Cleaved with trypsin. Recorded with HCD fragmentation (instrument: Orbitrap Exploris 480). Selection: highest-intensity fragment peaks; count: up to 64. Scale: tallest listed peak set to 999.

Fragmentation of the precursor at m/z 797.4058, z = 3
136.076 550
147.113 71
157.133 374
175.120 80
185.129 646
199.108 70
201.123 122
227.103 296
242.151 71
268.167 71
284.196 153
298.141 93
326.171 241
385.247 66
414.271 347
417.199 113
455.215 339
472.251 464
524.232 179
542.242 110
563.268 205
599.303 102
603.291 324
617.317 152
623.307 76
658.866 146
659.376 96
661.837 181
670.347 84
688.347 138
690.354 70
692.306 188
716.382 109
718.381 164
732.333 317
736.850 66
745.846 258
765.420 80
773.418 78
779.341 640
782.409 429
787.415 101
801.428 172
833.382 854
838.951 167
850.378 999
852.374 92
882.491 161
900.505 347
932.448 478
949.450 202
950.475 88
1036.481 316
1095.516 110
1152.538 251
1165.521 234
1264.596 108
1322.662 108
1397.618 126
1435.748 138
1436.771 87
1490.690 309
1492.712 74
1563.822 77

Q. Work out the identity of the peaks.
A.
147.113 y1
157.133 a2
185.129 b2
199.108 int PE-28
201.123 int VT
227.103 int PE
268.167 int PGL
284.196 b3
326.171 int VPE
385.247 b4
414.271 y4
417.199 int VTTD
455.215 int PEVE
542.242 int PEVES
563.268 y5
670.347 b7-18
688.347 b7
692.306 y6
736.850 y14-18(2+)
745.846 y14(2+)
779.341 y7
801.428 b8
850.378 y8
882.491 b9-18
900.505 b9
949.450 y9
1036.481 y10
1165.521 y11
1264.596 y12
1490.690 y14

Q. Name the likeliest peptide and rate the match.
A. AIVTTDSLVPEVESVASEC(+45.99)PGLK
Confidence: 99%

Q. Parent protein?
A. medium-chain acyl-CoA ligase (Acsm1, A0A0G2K125), residues 241 to 263; number of other genes with the same peptide: 1.